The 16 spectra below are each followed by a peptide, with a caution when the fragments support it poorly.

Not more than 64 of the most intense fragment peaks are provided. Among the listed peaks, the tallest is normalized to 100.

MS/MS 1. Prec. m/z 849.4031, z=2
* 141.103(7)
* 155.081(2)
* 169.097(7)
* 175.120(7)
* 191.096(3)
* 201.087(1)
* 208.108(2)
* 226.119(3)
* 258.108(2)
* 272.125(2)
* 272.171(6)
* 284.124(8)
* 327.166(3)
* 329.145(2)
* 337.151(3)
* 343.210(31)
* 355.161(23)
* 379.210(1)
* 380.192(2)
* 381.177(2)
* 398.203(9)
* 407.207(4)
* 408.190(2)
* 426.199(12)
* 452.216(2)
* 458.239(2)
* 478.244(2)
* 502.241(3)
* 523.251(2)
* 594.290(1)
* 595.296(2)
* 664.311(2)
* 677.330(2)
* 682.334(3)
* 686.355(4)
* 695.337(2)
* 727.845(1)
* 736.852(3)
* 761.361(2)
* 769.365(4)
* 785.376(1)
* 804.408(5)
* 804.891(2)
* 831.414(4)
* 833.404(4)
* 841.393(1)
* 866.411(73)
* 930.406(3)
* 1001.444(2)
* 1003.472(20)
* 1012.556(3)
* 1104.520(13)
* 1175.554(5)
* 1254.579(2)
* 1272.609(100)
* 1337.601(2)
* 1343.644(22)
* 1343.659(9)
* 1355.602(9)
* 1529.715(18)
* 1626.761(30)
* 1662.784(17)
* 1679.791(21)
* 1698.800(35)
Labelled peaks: y1 +R at 175.120, y2 +P at 272.171, y3 +A at 343.210, y4 +D at 458.239, y5 +H at 595.296, y6 +S at 682.334, y7 +S at 769.365, y8 +P at 866.411, y9 +H at 1003.472, y9^2 at 502.241, y10 +T at 1104.520, y11 +A at 1175.554, y12 +P at 1272.609, y13 +A at 1343.644, y14^2 +E at 736.852, y15 +G at 1529.715, y16 +P at 1626.761, b2 +AP at 169.097, b3 +G at 226.119, b4 +E at 355.161, b5 +A at 426.199, b6 +P at 523.251, b7 +A at 594.290, b8 +T at 695.337, b14 at 1355.602, y6-H2O at 664.311, y14-H2O^2 at 727.845, y16-H2O^2 at 804.891, b3-H2O at 208.108, b4-H2O at 337.151, b5-H2O at 408.190, b8-H2O at 677.330, b14-H2O at 1337.601, a2 at 141.103, a4 at 327.166, a5 at 398.203, internal PG at 155.081, internal EA at 201.087, internal GEA at 258.108, internal PSS at 272.125, internal PGE at 284.124, internal PATH at 407.207, internal PGEAP at 452.216
Ranking:
1) APGEAPATHPSSHDAPR (very high)
Modified residues: none
Chemical formula: C71H108N24O25
Share of listed intensity explained: 78%
Cleavages seen: 16 of 16

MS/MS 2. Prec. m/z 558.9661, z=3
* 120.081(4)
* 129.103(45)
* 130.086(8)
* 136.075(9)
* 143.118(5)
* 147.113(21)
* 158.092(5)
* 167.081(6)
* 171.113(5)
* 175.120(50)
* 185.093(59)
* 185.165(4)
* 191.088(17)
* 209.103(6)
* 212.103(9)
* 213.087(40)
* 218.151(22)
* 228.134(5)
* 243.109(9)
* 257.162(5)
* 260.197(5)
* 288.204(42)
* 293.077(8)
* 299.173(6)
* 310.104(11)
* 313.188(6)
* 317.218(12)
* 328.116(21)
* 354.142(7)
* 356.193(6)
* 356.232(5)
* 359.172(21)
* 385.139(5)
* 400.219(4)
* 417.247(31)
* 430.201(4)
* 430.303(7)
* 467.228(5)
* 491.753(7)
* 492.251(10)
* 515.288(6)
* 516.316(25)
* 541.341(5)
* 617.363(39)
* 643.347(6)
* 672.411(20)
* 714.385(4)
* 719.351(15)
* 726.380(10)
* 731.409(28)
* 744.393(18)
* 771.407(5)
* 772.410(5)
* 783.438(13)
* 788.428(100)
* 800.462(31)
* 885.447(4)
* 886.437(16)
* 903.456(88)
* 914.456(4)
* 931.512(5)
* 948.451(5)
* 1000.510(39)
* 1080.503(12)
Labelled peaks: y1 +K at 147.113, y2 +A at 218.151, y3 +V at 317.218, y4 +L at 430.303, y6 +NQ at 672.411, y7 +Q at 800.462, y8 +M at 931.512, b5 at 515.288, b6 +Q at 643.347, b7 +T at 744.393, y1-H2O at 129.103, y1-NH3 at 130.086, y5-NH3 at 541.341, y7-NH3 at 783.438, y14-H2O^2 at 772.410, b7-H2O at 726.380
Ranking:
1) IKDSAQTMQNQLVAK (very high)
Modified residues: none
Chemical formula: C70H123N21O24S
Share of listed intensity explained: 22%
Cleavages seen: 9 of 14

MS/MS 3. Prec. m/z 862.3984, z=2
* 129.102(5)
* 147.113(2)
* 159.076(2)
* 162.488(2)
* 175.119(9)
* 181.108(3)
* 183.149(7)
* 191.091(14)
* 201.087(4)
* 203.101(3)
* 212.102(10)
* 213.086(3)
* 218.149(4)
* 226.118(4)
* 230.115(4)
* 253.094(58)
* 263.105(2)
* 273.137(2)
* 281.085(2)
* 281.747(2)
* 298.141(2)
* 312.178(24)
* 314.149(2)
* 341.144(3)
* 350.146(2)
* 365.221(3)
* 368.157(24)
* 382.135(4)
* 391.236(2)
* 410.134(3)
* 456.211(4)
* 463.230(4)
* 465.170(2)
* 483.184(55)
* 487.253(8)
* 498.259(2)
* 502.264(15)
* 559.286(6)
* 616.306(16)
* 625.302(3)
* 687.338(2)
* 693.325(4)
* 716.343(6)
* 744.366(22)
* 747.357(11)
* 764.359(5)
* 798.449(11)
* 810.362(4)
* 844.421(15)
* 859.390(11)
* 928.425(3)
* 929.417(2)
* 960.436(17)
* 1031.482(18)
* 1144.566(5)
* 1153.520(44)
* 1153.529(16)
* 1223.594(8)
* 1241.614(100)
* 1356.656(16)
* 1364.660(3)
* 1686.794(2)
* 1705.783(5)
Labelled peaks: y1 +K at 147.113, y6 at 502.264, y7 +G at 559.286, y8 +G at 616.306, y9 +A at 687.338, y10 +G at 744.366, y11 +D at 859.390, y12 +T at 960.436, y13 +A at 1031.482, y14 +L at 1144.566, y15 +P at 1241.614, y16 +D at 1356.656, y17^2 +H at 747.357, b3 +TEH at 368.157, b4 +D at 483.184, b6 +PL at 693.325, b7 +A at 764.359, y1-H2O at 129.102, y15-H2O at 1223.594, b2-H2O at 213.086, b3-H2O at 350.146, b4-H2O at 465.170, a2 at 203.101, internal GGP at 212.102, internal HD at 253.094, internal EHD at 382.135, internal HDPL at 463.230, internal PLATD at 498.259
Ranking:
1) TEHDPLATDGAGGPGGSGK (very high)
Modified residues: none
Chemical formula: C70H110N22O29
Share of listed intensity explained: 66%
Cleavages seen: 13 of 18

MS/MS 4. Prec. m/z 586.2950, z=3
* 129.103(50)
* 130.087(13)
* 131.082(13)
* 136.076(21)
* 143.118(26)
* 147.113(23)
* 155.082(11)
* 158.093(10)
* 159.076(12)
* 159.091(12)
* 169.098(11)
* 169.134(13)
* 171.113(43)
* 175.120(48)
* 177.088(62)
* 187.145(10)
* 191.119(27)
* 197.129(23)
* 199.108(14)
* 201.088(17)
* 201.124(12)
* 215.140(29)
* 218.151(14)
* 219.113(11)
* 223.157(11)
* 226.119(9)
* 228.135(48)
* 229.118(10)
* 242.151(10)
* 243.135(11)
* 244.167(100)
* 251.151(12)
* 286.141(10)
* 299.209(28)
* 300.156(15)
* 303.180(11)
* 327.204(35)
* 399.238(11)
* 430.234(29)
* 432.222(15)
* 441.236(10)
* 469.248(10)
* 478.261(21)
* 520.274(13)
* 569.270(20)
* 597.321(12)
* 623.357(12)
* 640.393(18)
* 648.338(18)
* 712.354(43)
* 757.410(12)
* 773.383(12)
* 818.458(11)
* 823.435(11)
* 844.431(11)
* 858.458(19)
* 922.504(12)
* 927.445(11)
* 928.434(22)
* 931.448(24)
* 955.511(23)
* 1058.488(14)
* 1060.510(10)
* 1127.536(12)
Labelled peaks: y2 +SA at 177.088, y7 at 773.383, y9 +SA at 931.448, b2 +VA at 171.113, b3 +G at 228.135, b4 +V at 327.204, y2-H2O at 159.076, a2 at 143.118, a4 at 299.209, internal VAE at 300.156
Ranking:
1) VAGVVAEAESADREPVSA (high)
Modified residues: none
Chemical formula: C73H121N21O29
Share of listed intensity explained: 24%
Cleavages seen: 6 of 17

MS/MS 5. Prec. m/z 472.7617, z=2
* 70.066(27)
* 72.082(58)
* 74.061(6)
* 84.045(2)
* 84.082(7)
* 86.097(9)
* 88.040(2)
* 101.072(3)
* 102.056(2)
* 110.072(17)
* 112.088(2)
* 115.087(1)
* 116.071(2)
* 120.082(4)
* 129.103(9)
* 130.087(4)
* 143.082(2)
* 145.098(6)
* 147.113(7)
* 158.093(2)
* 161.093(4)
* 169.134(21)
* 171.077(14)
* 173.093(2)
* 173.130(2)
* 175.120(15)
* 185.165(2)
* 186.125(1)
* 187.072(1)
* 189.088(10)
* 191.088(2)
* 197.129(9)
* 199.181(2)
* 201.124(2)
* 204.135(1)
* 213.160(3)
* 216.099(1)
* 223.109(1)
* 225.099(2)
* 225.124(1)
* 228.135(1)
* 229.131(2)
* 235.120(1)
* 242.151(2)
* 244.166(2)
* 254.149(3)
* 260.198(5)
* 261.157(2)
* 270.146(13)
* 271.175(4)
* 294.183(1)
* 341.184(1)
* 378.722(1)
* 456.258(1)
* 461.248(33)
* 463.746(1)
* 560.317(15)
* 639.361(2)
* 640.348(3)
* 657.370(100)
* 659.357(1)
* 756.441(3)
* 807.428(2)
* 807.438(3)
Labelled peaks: y1 +R at 175.120, y5 at 461.248, y6 +V at 560.317, y7 +P at 657.370, y8 +V at 756.441, y8^2 at 378.722, b2 +ST at 189.088, y1-NH3 at 158.093, y2-NH3 at 229.131, y7-H2O at 639.361, y7-NH3 at 640.348, b2-H2O at 171.077, b3-H2O at 270.146, a2 at 161.093, internal AA-CO at 115.087, internal AA at 143.082, internal VP-CO at 169.134, internal TV-CO at 173.130, internal VP at 197.129, internal TV at 201.124, internal GSA at 216.099, internal PVG at 254.149, internal PVGS at 341.184, imm P at 70.066, imm V at 72.082, imm T at 74.061, imm R-NH3 at 112.088
Ranking:
1) STVPVGSAAR (very high)
Modified residues: none
Chemical formula: C39H69N13O14
Share of listed intensity explained: 75%
Cleavages seen: 5 of 9

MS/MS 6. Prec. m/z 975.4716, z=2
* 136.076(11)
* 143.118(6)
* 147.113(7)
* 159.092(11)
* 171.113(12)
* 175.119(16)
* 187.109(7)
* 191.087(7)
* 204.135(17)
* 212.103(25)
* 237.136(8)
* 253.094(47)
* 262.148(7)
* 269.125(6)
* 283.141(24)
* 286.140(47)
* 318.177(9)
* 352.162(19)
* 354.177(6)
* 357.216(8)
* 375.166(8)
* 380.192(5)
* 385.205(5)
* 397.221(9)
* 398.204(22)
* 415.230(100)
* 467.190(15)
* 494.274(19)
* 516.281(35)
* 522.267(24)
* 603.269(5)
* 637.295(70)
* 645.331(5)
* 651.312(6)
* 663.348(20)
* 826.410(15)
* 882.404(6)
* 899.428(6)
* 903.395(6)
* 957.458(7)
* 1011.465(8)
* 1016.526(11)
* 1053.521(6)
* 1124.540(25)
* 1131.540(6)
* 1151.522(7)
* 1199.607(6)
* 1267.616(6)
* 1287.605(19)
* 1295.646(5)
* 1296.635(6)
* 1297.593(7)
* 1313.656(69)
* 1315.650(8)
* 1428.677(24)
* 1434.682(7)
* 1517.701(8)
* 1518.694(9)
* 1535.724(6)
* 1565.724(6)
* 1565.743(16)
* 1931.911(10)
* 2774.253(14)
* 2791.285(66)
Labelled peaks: y1 +K at 147.113, y2 +G at 204.135, y3 +N at 318.177, y4 +P at 415.230, y5 +T at 516.281, y6 +F at 663.348, y7 +Y at 826.410, y11 at 1313.656, y12 +D at 1428.677, y13 +H at 1565.743, b2 +AV at 171.113, b3 +D at 286.140, b4 +V at 385.205, b5 +H at 522.267, b6 +D at 637.295, b10 at 1124.540, b11 +Y at 1287.605, b12 +F at 1434.682, b13 +T at 1535.724, y2-NH3 at 187.109, y4-H2O at 397.221, y4-NH3 at 398.204, y6-H2O at 645.331, y11-H2O at 1295.646, y11-NH3 at 1296.635, b13-H2O at 1517.701, b13-NH3 at 1518.694, a2 at 143.118, a4 at 357.216, a5 at 494.274, internal PN at 212.103, internal VH at 237.136, internal HD at 253.094, internal PNG at 269.125, internal DVH at 352.162, internal PYN at 375.166, internal DVHD at 467.190, internal PYNLY at 651.312, imm Y at 136.076
Ranking:
1) AVDVHDPYNLYFTPNGK (very high)
Modified residues: none
Chemical formula: C90H128N22O27
Share of listed intensity explained: 74%
Cleavages seen: 12 of 16

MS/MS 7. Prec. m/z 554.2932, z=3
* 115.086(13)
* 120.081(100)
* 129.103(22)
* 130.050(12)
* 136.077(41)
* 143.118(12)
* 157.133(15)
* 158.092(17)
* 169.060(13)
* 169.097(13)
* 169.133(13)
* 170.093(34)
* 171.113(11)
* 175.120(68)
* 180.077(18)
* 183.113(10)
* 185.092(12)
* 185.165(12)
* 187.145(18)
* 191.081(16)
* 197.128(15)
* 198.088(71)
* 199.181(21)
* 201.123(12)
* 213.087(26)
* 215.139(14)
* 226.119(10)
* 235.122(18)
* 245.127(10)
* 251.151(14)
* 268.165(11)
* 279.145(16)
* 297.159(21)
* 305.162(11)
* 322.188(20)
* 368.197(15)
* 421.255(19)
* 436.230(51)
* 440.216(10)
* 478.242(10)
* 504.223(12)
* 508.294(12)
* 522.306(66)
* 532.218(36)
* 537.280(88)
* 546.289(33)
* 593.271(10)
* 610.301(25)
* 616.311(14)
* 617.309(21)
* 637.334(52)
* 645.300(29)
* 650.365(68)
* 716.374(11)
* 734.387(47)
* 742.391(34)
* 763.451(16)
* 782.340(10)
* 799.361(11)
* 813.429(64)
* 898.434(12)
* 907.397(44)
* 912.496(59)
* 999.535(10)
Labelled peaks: y1 +R at 175.120, y4 +GFG at 436.230, y5 +T at 537.280, y6 +L at 650.365, y7 +I at 763.451, b2 +VA at 171.113, b8 at 799.361, b9 +V at 898.434, y1-NH3 at 158.092, b8-NH3 at 782.340, a2 at 143.118, imm F at 120.081
Ranking:
1) VAQNEGAEVILTGFGR (high)
Modified residues: none
Chemical formula: C72H117N21O24
Share of listed intensity explained: 28%
Cleavages seen: 7 of 15

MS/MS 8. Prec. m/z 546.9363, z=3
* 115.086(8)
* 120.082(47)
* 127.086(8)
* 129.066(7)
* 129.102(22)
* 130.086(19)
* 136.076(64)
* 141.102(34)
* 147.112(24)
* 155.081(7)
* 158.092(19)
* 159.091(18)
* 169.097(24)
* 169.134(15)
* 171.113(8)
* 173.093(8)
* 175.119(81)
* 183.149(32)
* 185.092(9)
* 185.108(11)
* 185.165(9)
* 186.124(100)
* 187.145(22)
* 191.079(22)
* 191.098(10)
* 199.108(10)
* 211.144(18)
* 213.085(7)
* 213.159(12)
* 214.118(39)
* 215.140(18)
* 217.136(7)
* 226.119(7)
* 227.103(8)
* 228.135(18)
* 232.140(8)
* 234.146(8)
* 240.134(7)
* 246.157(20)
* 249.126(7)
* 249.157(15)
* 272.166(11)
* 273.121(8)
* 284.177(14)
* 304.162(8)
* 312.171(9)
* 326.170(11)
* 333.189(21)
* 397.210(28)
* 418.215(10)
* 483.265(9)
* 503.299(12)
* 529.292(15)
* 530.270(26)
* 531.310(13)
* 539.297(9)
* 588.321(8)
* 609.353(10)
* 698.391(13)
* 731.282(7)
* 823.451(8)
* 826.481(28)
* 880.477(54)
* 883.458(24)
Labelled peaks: y1 +R at 175.119, y3 +GW at 418.215, y4 +L at 531.310, b2 +TL at 215.140, y1-NH3 at 158.092, a2 at 187.145, imm Y at 136.076, imm W at 159.091
Ranking:
1) TLAYEIC(cam)EQLGWR (high)
Modified residues: carbamidomethylation on C7
Chemical formula: C73H111N19O22S
Share of listed intensity explained: 21%
Cleavages seen: 4 of 12

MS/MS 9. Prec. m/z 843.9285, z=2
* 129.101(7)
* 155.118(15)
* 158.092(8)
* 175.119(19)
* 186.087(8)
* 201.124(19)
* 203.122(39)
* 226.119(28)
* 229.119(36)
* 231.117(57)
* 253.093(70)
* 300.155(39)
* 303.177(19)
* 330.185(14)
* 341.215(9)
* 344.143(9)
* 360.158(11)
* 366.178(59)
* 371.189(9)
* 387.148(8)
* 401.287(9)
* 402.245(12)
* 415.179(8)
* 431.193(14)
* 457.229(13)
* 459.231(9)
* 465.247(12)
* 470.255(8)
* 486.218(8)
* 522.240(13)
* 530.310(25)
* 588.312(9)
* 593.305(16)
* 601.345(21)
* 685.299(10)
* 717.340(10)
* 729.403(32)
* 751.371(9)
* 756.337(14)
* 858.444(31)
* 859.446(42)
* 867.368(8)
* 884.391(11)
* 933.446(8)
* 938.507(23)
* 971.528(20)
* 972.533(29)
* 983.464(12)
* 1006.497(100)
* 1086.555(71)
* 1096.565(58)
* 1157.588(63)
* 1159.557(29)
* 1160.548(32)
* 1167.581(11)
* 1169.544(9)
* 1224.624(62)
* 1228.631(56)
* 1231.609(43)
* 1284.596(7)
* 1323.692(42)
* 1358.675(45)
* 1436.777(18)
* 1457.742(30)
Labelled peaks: y1 +R at 175.119, y3 +AG at 303.177, y4 +V at 402.245, y6 +GA at 530.310, y7 +A at 601.345, y8 +Q at 729.403, y9 +E at 858.444, y10 +I at 971.528, y11 +D at 1086.555, y12 +A at 1157.588, y13 +A at 1228.631, b2 +VM at 231.117, b3 +V at 330.185, b4 +E at 459.231, y1-NH3 at 158.092, a2 at 203.122, internal VEA at 300.155, internal MVE at 360.158, internal DIEQ at 486.218
Ranking:
1) VMVEAADIEQAGAVAGR (very high)
Modified residues: none
Chemical formula: C70H119N21O25S
Share of listed intensity explained: 35%
Cleavages seen: 13 of 16

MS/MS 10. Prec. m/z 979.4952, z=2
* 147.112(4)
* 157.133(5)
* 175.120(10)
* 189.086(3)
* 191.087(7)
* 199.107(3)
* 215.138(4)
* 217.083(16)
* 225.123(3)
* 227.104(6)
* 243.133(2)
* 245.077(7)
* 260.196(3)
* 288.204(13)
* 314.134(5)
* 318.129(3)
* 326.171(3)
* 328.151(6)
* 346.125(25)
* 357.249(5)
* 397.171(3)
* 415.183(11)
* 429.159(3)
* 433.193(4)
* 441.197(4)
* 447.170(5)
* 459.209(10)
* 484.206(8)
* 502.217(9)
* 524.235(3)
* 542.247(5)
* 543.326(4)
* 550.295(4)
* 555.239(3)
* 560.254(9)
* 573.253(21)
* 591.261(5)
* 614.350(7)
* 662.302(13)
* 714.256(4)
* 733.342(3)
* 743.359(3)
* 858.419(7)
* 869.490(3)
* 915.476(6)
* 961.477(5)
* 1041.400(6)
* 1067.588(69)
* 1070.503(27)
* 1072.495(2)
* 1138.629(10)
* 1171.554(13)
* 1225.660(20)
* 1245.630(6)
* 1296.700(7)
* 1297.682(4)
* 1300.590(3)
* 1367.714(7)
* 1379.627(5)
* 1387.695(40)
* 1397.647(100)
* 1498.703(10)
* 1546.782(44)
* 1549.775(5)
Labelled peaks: y1 +R at 175.120, y5 at 543.326, y6 +A at 614.350, y9 +PAS at 869.490, y11 +PT at 1067.588, y12 +A at 1138.629, y13 +S at 1225.660, y14 +A at 1296.700, y15 +A at 1367.714, b4 at 433.193, b6 +SA at 591.261, b7 +A at 662.302, b8 +A at 733.342, b2-H2O at 227.104, b3-H2O at 314.134, b4-H2O at 415.183, b5-H2O at 502.217, b6-H2O at 573.253, b16-H2O at 1397.647, internal TS at 189.086, internal PT at 199.107
Ranking:
1) (ac)-TTSTSAAASAPTPASAPTAVR (very high)
Modified residues: acetylation on the N-terminus
Chemical formula: C81H136N24O32
Share of listed intensity explained: 48%
Cleavages seen: 10 of 20

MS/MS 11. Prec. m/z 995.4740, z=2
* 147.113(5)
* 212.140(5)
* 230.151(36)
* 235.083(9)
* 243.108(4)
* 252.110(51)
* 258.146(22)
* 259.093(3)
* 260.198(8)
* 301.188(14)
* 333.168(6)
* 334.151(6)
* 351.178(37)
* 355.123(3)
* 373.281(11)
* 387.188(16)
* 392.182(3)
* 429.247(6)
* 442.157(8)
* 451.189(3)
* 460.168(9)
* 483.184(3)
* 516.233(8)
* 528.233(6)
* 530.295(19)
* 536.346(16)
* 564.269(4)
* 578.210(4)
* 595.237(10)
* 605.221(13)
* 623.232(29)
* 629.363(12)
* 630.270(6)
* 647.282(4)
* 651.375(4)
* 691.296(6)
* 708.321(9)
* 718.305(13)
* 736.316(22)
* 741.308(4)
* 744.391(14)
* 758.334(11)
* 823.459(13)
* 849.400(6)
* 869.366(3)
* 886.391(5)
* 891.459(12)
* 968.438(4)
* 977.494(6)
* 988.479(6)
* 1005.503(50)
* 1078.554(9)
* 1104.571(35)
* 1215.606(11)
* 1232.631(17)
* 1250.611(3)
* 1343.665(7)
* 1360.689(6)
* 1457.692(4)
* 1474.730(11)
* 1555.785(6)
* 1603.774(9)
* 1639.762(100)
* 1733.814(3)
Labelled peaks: y10 at 1078.554, y12 +GD at 1250.611, y15 +PYE at 1639.762, b2 +NH at 252.110, b3 +V at 351.178, b2-NH3 at 235.083, b3-H2O at 333.168, b3-NH3 at 334.151
Ranking:
1) NHVPYEGDASFLTGPTER (low)

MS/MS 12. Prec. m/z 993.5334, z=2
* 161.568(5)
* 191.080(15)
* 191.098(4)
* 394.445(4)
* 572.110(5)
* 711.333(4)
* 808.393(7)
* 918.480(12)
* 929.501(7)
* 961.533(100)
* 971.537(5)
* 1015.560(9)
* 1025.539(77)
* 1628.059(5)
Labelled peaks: y8 at 961.533, b10 at 1025.539
Ranking:
1) TAPPGLTARC(cam)RMTVVIDK (low)

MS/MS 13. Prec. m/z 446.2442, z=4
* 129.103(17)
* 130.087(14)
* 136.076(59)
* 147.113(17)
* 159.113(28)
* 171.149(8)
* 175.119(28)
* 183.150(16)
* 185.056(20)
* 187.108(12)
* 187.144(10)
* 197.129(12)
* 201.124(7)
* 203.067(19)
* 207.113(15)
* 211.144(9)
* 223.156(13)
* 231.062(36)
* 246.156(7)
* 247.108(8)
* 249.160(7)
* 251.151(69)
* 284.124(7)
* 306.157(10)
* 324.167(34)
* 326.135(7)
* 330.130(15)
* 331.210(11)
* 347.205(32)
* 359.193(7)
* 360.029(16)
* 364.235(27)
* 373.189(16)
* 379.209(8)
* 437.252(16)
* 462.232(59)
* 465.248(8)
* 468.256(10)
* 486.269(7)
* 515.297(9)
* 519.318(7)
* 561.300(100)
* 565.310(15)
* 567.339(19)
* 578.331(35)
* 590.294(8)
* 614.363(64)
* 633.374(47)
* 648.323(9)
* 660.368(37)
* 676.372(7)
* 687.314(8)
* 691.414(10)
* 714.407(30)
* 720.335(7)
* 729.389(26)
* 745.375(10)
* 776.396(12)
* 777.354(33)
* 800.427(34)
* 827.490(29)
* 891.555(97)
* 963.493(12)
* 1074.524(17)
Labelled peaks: y1 +K at 147.113, y3 +PD at 359.193, y4 +R at 515.297, y5 +V at 614.363, y6 +D at 729.389, y7 +A at 800.427, y8 +Y at 963.493, b2 +LH at 251.151, b3 +L at 364.235, b5 +VD at 578.331, b6 +L at 691.414, y1-H2O at 129.103, y1-NH3 at 130.087, y9-NH3 at 1074.524, a2 at 223.156, internal HLVD at 465.248, internal DVRP at 468.256, imm Y at 136.076
Ranking:
1) LHLVDLQYADVRPDK (very high)
Modified residues: none
Chemical formula: C80H128N22O24
Share of listed intensity explained: 32%
Cleavages seen: 11 of 14

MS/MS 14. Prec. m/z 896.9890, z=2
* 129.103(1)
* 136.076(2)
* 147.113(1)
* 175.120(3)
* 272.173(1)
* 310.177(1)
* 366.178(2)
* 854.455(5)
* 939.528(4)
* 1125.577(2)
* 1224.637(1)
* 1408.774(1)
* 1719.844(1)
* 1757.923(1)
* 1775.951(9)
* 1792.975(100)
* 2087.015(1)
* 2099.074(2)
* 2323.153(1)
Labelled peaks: y1 +R at 175.120, y7 at 854.455, y10 +GVD at 1125.577, y11 +V at 1224.637, y13 +AL at 1408.774, b9 at 939.528, precursor at 1792.975, imm Y at 136.076
Ranking:
1) RVEALVGVDAYNFLAR (high)
Modified residues: none
Chemical formula: C81H129N23O23
Share of listed intensity explained: 84%
Cleavages seen: 5 of 15

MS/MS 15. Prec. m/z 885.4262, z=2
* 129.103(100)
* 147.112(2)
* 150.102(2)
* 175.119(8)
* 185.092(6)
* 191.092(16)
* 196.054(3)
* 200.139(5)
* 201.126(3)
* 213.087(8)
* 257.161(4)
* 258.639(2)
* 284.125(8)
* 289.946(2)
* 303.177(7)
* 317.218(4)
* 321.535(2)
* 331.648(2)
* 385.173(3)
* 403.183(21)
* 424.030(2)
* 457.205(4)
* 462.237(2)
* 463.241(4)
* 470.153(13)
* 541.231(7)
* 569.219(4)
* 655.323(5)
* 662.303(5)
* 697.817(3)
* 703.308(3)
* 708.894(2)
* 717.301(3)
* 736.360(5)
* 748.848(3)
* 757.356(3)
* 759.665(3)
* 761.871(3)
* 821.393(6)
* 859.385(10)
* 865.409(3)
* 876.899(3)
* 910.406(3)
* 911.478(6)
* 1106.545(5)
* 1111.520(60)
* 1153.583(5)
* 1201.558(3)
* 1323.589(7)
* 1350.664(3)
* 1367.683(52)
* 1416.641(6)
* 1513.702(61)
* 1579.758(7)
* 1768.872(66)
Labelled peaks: y4 at 403.183, y8 at 859.385, y11 +GER at 1201.558, y13 +SQ at 1416.641, y14 +P at 1513.702, y14^2 at 757.356, y15^2 +K at 821.393, b3 +GAK at 257.161, b9 at 911.478, b13 at 1367.683, b15 +PD at 1579.758, y4-H2O at 385.173, y14-NH3^2 at 748.848, b13-NH3 at 1350.664, precursor-NH3^2 at 876.899, internal PDA at 284.125, internal PSQGER at 655.323
Ranking:
1) GAKPSQGERPPFDPDAT (high)
Modified residues: none
Chemical formula: C76H116N22O27
Share of listed intensity explained: 35%
Cleavages seen: 7 of 16

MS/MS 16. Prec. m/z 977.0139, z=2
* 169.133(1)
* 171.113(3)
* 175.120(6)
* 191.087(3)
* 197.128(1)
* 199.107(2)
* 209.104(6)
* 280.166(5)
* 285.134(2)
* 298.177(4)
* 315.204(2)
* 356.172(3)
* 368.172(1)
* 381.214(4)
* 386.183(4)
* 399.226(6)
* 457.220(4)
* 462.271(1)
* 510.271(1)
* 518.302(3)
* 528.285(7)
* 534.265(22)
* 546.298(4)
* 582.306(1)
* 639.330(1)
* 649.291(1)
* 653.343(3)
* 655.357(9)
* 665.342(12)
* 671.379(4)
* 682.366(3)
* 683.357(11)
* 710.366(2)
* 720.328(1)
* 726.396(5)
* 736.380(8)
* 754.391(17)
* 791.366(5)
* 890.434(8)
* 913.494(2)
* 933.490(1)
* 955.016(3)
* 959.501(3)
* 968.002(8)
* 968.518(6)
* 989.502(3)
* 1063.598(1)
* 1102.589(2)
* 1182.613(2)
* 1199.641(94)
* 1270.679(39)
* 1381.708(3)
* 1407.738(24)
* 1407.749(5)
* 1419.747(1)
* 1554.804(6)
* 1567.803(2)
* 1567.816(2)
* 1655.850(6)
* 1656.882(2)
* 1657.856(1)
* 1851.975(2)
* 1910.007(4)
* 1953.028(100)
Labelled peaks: y1 +R at 175.120, y5 at 534.265, y6 +D at 649.291, y7 +A at 720.328, y8 +A at 791.366, y9 +V at 890.434, y10 +V at 989.502, y11 +L at 1102.589, y12 +P at 1199.641, y13 +A at 1270.679, y14 +H at 1407.738, y15 +F at 1554.804, y16 +T at 1655.850, y18 +PV at 1851.975, b2 +TP at 199.107, b3 +V at 298.177, b4 +T at 399.226, b5 +F at 546.298, b6 +H at 683.357, b7 +A at 754.391, b10 +PLV at 1063.598, y12-NH3 at 1182.613, b3-H2O at 280.166, b4-H2O at 381.214, b5-H2O at 528.285, b6-H2O at 665.342, b7-H2O at 736.380, a2 at 171.113, a5 at 518.302, a6 at 655.357, a7 at 726.396, precursor-H2O^2 at 968.002, precursor at 1953.028, internal PV-CO at 169.133, internal PV at 197.128, internal HA at 209.104, internal FH at 285.134, internal FHA at 356.172, internal TFH-H2O at 368.172, internal TFH at 386.183, internal TFHA at 457.220, internal PVTFH at 582.306, internal PVTFHA at 653.343
Ranking:
1) TPVTFHAPLVVAADGNSTR (very high)
Modified residues: none
Chemical formula: C86H137N25O27
Share of listed intensity explained: 90%
Cleavages seen: 15 of 18

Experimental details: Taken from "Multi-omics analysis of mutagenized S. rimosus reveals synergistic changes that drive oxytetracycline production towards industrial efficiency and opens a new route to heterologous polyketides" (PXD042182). Biological source: Streptomyces rimosus subsp. rimosus. The proteins were cleaved with trypsin. Spectra were acquired on Q Exactive HF. Fragment peaks have been charge-reduced to 1+ wherever their charge could be determined.